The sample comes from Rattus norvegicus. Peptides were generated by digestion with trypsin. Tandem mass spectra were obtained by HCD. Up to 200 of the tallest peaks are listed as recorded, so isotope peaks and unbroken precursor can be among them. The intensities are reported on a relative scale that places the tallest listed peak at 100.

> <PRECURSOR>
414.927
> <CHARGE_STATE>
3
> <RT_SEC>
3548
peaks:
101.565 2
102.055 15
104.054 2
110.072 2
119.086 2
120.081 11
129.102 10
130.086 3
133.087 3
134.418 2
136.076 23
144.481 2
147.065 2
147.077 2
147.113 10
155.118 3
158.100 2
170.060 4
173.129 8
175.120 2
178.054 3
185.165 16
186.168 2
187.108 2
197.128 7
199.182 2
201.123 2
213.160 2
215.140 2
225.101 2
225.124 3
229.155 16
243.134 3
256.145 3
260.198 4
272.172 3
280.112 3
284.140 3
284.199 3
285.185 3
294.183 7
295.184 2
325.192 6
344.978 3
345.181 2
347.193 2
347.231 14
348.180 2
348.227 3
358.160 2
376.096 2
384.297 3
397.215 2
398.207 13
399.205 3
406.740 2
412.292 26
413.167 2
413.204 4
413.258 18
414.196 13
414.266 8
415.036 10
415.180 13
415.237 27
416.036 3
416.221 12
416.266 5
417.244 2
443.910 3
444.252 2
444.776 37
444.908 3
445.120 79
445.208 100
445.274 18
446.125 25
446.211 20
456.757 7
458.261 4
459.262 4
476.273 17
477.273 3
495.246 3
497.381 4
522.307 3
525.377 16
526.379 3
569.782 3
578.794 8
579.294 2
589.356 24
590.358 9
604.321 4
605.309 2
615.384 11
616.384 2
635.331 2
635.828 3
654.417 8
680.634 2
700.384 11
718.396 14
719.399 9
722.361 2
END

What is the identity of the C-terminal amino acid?
The residue is lysine (K).

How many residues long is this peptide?
11 amino acid residues.

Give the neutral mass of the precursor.
1241.759 Da, from (m/z − 1.00728) × 3.

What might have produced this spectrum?
KVLAIELESLK (secure)

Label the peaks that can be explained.
E immonium 102.055
y1-H2O 129.102
y1-NH3 130.086
y1 147.113
y2 260.198
int(VLA) 284.199
y3 347.231
a4 384.297
b4 412.292
y4-H2O 458.261
y4 476.273
y4 M+1 477.273
a5 497.381
b5 525.377
b5 M+1 526.379
y5 589.356
y5 M+1 590.358
b6 654.417
y6-H2O 700.384
y6 718.396
y6 M+1 719.399

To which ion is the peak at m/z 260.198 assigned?
At m/z 260.198: y2, corresponding to the last 2 residues (LK), charge 1+.

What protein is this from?
Shootin-1 (Shtn1, A0MZ67), residues 159 to 169.